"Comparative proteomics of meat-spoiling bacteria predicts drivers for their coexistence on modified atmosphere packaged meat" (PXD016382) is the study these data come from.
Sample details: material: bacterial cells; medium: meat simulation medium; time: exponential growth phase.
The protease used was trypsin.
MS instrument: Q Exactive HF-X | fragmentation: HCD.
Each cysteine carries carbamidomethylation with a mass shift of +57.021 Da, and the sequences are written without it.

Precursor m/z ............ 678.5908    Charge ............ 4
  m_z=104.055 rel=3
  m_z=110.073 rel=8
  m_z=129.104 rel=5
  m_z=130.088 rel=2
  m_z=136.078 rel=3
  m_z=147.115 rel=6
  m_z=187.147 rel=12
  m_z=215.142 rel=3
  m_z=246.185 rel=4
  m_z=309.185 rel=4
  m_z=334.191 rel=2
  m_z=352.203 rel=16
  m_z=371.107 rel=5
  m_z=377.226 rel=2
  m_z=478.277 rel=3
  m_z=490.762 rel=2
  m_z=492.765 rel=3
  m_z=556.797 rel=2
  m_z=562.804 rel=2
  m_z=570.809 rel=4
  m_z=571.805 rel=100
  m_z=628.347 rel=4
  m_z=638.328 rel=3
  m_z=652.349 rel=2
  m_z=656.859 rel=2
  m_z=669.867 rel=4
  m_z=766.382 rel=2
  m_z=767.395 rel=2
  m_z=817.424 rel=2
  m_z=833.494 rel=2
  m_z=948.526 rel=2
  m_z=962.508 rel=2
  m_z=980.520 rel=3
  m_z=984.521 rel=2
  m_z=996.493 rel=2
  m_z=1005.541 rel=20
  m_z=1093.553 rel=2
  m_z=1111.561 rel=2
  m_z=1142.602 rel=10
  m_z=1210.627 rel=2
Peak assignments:
y8 984.521
y8(2+) 492.765
y10(2+) 556.797
y11(2+) 638.328
y15(2+) 817.424
imm(Y) 136.078
ID: SEKDVQDYLTSGLYGAPQTKPEER (60%); else none of these (40%)
Measured neutral mass: 2710.334 Da
Probably co-isolated: TIHGDEILTMVK/2 at m/z 678.87, with y1 147.115, b2 215.142, y2 246.185, b3 352.203, y3 377.226, y4 478.277, b7 766.382, y7 833.494, y8 948.526, b9 980.520, y9 1005.541, b10 1111.561, y10 1142.602, b11 1210.627